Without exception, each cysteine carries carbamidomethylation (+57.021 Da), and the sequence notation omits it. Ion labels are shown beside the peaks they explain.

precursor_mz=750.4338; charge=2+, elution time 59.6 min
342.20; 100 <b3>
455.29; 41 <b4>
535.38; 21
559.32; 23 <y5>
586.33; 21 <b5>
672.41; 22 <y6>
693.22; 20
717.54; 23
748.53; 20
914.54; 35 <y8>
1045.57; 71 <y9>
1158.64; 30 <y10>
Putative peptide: (fo)-TVLIMELINNIAK
P(correct): 0.40
Competing matches: none
Neutral mass: 1498.853 Da

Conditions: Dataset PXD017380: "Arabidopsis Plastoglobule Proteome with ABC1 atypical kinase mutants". Derived from Arabidopsis thaliana. Conditions of this sample: strain: Col-0; time: 2.5 weeks growth; medium: soil, 16 hour photoperiod. Proteolysis: trypsin. The instrument used was Q Exactive.